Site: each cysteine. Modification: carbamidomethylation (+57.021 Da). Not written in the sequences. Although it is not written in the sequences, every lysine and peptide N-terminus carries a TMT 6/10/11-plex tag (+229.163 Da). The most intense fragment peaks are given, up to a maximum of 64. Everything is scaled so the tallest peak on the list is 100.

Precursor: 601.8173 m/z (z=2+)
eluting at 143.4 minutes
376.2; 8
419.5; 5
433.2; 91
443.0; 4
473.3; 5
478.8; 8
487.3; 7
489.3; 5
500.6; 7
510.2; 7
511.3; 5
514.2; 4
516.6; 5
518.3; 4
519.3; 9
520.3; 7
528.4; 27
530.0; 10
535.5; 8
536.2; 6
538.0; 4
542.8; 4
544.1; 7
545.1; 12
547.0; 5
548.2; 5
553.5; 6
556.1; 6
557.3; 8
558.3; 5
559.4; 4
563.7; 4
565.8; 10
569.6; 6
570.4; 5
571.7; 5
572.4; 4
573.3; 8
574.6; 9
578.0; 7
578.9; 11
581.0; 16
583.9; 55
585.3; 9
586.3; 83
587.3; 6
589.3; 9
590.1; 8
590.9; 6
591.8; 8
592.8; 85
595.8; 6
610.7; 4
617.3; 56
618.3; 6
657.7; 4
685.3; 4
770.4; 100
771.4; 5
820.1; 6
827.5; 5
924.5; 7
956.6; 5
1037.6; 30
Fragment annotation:
mz,ion
433.2,y4
617.3,y6 +PS
473.3,b2 +DQ
586.3,b3 +I
770.4,b5 +PS
924.5,b7 +PG
1037.6,b8 +L
592.8,precursor-H2O^2+
587.3,b3 M+1
618.3,y6 M+1
771.4,b5 M+1
Candidate peptides:
1. DQIPSPGLM(ox)	firm
PTMs: oxidation on M9
Calculated mass: 1201.6216 Da
Backbone bonds with an ion: 5 of 8
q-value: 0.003
Specificity: one end was not made by the enzyme

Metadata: The analysed material came from Rattus norvegicus. Sample details: strain: Han Wistar (RjHan:WI); time: 12 weeks on diet; diet: CDAA and CSAA animals mixed in one TMT plex. Proteins were digested with trypsin. Mass spectrometer: Orbitrap Fusion Lumos. Fragmentation method: CID. Expect fragment mass errors of up to 0.5 m/z.